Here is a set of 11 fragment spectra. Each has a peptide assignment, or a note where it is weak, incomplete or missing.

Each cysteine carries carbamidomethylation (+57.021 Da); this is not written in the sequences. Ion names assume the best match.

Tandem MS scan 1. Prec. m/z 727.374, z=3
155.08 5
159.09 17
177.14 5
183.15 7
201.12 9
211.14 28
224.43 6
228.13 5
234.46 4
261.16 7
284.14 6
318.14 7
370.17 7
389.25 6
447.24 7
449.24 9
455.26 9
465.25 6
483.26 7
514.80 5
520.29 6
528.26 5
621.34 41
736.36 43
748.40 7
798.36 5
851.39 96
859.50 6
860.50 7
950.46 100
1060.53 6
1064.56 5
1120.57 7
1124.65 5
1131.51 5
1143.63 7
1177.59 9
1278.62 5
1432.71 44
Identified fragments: y3 at 389.25 | y4 at 520.29 | y5 at 621.34 | y6 at 736.36 | y7 at 851.39 | y8 at 950.46 | y10 at 1120.57 | y11 at 1177.59 | y12 at 1278.62 | y14 at 1432.71 | b2 at 201.12 | b4 at 449.24 | b6 at 748.40 | b10 at 1060.53 | int PG at 155.08 | int FL at 261.16 | int PGTGG at 370.17 | int FLW at 447.24 | Imm-W at 159.09
Hits: {"LSTFLWPGTGGIVDDTMITR": "99%"}

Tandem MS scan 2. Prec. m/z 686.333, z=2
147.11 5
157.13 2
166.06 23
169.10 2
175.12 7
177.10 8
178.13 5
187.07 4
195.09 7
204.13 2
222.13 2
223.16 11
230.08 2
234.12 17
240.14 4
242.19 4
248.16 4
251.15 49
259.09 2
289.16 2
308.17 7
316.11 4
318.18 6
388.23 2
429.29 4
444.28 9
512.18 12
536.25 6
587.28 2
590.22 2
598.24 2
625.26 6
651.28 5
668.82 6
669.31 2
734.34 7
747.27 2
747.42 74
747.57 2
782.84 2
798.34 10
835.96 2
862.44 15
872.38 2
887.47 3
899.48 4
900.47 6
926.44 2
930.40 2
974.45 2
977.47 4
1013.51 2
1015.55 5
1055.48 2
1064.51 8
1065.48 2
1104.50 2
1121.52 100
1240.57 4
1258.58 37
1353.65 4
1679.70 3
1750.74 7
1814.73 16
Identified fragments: y1 at 175.12 | y2 at 289.16 | y3 at 388.23 | y6 at 747.42 | y7 at 862.44 | y8 at 977.47 | y9 at 1064.51 | y10 at 1121.52 | y11 at 1258.58 | b2 at 251.15 | b3 at 308.17 | b6 at 625.26 | y10-NH3 at 1104.50 | y11-H2O at 1240.57 | a2 at 223.16 | int HG at 195.09
Hits: {"IHGSDDPYVVNR": "90%"}

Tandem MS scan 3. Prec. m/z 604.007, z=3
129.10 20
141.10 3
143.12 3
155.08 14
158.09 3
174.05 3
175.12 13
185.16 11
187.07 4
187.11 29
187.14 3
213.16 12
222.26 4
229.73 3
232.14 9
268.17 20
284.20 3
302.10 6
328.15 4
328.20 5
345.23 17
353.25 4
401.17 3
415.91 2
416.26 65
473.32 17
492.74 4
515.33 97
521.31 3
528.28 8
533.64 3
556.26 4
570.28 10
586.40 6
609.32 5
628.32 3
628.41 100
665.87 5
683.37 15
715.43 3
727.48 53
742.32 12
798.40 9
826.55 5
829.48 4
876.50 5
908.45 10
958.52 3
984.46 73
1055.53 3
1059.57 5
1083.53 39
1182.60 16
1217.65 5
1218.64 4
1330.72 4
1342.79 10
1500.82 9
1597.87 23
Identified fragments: y1 at 175.12 | y2 at 232.14 | y3 at 345.23 | y4 at 416.26 | y5 at 515.33 | y6 at 628.41 | y7 at 727.48 | y8 at 826.55 | b6 at 570.28 | b7 at 683.37 | b8 at 798.40 | b10 at 984.46 | b10^2 at 492.74 | b11 at 1083.53 | b12 at 1182.60 | y1-NH3 at 158.09 | y3-NH3 at 328.20 | a11 at 1055.53 | int VL-CO at 185.16 | int DA at 187.07 | int VL at 213.16 | int LVA at 284.20 | int DAD at 302.10 | int PET at 328.15 | int DADV at 401.17 | int PETID at 556.26
Hits: {"GGKPETIDADVVLVAIGR": "99%"}

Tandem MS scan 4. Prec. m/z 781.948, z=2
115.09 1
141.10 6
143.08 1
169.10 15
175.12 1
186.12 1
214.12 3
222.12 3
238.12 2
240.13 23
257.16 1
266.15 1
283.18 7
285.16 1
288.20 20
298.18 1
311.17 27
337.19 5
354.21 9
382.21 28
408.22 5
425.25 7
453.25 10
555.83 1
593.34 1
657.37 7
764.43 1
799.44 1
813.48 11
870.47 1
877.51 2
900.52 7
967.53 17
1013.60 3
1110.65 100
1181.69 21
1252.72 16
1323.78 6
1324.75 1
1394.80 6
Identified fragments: y1 at 175.12 | y2 at 288.20 | y7 at 813.48 | y8 at 900.52 | y9 at 1013.60 | y10 at 1110.65 | y10^2 at 555.83 | y11 at 1181.69 | y12 at 1252.72 | y14 at 1394.80 | b2 at 169.10 | b3 at 240.13 | b4 at 311.17 | b5 at 382.21 | b6 at 453.25 | b3-H2O at 222.12 | a2 at 141.10 | a4 at 283.18 | a5 at 354.21 | a6 at 425.25 | int AA-CO at 115.09 | int AA at 143.08 | int AAA at 214.12 | int AAAA at 285.16 | int PLS at 298.18
Hits: {"APAAAAPLSPSLIDLR": "99%"}

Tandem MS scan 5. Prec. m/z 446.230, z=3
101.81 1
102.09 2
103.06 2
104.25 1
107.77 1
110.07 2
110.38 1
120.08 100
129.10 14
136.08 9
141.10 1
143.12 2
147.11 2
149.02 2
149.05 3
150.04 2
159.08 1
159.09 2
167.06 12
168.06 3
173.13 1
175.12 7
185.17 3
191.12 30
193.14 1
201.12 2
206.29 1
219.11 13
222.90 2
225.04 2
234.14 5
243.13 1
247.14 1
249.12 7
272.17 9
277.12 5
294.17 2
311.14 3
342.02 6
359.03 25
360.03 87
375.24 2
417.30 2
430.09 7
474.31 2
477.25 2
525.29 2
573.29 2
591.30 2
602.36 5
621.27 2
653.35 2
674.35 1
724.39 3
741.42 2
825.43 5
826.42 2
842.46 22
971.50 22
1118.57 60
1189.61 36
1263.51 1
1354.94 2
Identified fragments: y1 at 175.12 | y2 at 272.17 | y6 at 741.42 | y7 at 842.46 | y8 at 971.50 | y9 at 1118.57 | y10 at 1189.61 | b2 at 219.11 | y4-NH3 at 525.29 | y5-NH3 at 653.35 | y6-NH3 at 724.39 | y7-NH3 at 825.43 | y8-H2O^2 at 477.25 | a2 at 191.12 | int FE-CO at 249.12 | int FE at 277.12 | Imm-F at 120.08
Hits: {"FAFETAQNRPR": "99%"}

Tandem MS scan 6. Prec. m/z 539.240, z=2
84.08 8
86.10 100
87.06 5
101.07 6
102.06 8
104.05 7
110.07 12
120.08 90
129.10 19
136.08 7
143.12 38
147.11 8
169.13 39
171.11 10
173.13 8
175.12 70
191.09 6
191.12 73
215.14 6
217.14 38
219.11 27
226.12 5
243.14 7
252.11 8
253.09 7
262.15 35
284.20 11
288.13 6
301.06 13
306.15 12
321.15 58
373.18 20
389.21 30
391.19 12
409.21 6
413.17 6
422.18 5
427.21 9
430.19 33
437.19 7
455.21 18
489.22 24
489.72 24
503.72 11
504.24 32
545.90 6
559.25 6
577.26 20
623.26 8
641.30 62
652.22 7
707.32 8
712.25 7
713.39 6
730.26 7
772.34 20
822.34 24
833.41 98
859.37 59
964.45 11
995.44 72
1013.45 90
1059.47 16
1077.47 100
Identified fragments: y1 at 175.12 | y3 at 389.21 | y4 at 504.24 | y5 at 641.30 | y5^2 at 321.15 | y6 at 772.34 | y7 at 859.37 | y7^2 at 430.19 | y8^2 at 503.72 | b2 at 219.11 | b3 at 306.15 | b3-H2O at 288.13 | a2 at 191.12 | Imm-M at 104.05 | Imm-H at 110.07 | Imm-F at 120.08
Hits: {"AFSMHDVDR": "90%"}

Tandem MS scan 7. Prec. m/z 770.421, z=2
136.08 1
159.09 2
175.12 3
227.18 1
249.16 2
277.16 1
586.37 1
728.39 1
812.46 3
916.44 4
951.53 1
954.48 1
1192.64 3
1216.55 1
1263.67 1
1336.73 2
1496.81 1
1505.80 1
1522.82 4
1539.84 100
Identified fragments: y1 at 175.12 | y5 at 586.37 | y7 at 812.46 | b7 at 728.39 | b9 at 954.48 | y8-NH3 at 951.53 | y13-NH3 at 1336.73 | parent at 1539.84 | Imm-W at 159.09
Hits: {"WGTGAVRPEQGLLR": "60%"}

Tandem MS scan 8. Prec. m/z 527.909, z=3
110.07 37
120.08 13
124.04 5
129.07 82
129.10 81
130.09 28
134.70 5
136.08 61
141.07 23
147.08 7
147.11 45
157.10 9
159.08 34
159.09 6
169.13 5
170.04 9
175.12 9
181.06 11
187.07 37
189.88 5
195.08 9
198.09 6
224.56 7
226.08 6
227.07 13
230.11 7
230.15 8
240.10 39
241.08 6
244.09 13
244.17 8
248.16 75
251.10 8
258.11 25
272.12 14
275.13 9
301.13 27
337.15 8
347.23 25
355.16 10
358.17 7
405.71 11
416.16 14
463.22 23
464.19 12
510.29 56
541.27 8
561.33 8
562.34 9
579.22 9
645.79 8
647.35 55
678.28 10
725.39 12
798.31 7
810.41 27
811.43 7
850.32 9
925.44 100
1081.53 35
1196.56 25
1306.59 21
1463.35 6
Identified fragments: y1 at 147.11 | y2 at 248.16 | y3 at 347.23 | y4 at 510.29 | y5 at 647.35 | y6 at 810.41 | y6^2 at 405.71 | y7 at 925.44 | y7^2 at 463.22 | y9 at 1081.53 | y9^2 at 541.27 | y10 at 1196.56 | b2 at 129.07 | b3 at 258.11 | y1-H2O at 129.10 | y1-NH3 at 130.09 | y2-H2O at 230.15 | b3-H2O at 240.10 | a3 at 230.11 | int GV at 157.10 | int GE-CO at 159.08 | int GE at 187.07 | int QD at 244.09 | int DGV at 272.12 | int YH at 301.13 | int DYH at 416.16 | int YHY at 464.19 | int DYHY at 579.22 | Imm-H at 110.07 | Imm-Y at 136.08
Hits: {"AGEQDGVDYHYVTK": "99%"}

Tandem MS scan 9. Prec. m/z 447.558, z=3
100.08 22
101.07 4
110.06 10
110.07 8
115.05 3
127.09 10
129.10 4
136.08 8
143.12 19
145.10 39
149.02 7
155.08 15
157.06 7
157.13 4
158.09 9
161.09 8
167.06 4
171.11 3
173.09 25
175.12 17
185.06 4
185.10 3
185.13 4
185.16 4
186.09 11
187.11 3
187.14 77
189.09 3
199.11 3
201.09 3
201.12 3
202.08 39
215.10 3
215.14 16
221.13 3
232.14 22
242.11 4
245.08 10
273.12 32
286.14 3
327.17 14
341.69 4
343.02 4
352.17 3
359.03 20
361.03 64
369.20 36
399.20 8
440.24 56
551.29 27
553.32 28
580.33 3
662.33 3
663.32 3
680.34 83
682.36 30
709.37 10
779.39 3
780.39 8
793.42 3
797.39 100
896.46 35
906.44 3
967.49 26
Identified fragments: y1 at 175.12 | y2 at 232.14 | y3 at 369.20 | y3^2 at 185.10 | y4 at 440.24 | y5 at 553.32 | y6 at 682.36 | y6^2 at 341.69 | y7 at 797.39 | y7^2 at 399.20 | y8 at 896.46 | y9 at 967.49 | b2 at 173.09 | y1-NH3 at 158.09 | y3-NH3 at 352.17 | b2-H2O at 155.08 | b3-H2O at 242.11 | a2 at 145.10 | int AV-CO at 143.12 | int LA-CO at 157.13 | int TS-CO at 161.09 | int AV at 171.11 | int LA at 185.13 | int NA at 186.09 | int VD-CO at 187.11 | int TS at 189.09 | int SN at 202.08 | int VD at 215.10 | int DE at 245.08 | int SNA at 273.12 | int AVD at 286.14 | Imm-H at 110.07
Hits: {"ATSNAVDELAHGR": "99%"}

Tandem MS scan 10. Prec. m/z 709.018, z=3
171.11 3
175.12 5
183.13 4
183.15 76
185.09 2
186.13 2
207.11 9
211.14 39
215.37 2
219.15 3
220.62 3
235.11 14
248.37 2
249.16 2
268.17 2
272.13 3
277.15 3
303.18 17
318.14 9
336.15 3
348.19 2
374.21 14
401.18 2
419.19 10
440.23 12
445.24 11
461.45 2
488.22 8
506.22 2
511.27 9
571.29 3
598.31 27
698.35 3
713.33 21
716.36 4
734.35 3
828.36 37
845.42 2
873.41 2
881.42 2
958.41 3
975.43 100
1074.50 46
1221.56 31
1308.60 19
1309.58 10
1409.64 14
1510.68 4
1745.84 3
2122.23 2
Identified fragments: y1 at 175.12 | y3 at 303.18 | y4 at 440.23 | y4^2 at 220.62 | y5 at 511.27 | y6 at 598.31 | y7 at 713.33 | y8 at 828.36 | y9 at 975.43 | y9^2 at 488.22 | y10 at 1074.50 | y11 at 1221.56 | y12 at 1308.60 | y13 at 1409.64 | y14 at 1510.68 | b2 at 171.11 | b3 at 268.17 | y9-NH3 at 958.41 | int PI-CO at 183.15 | int YA-CO at 207.11 | int PI at 211.14 | int YA at 235.11 | int IY-CO at 249.16 | int IY at 277.15 | int YAT-H2O at 318.14 | int YAT at 336.15 | int IYA at 348.19 | int PIY at 374.21 | int PIYA at 445.24
Hits: {"AVPIYATTSFVFDDSAHGAR": "99%"}

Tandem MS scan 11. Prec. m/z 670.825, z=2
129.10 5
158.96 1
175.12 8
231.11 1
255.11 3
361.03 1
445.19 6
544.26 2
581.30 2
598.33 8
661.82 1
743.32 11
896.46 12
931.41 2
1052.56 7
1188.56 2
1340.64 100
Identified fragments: y1 at 175.12 | y5 at 598.33 | y8 at 896.46 | y9 at 1052.56 | b3 at 445.19 | b6 at 743.32 | y5-NH3 at 581.30 | parent-H2O^2 at 661.82 | parent at 1340.64
Hits: {"[Acetyl]-MDRPSNPPTQR": "90%"}

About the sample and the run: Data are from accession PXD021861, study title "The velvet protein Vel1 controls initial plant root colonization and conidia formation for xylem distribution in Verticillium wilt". The sample derives from Verticillium dahliae JR2. Peptides were generated by digestion with trypsin. Instrument | Q Exactive HF. The peak lists were processed by MaxQuant, which moves fragments of known charge to their 1+ m/z.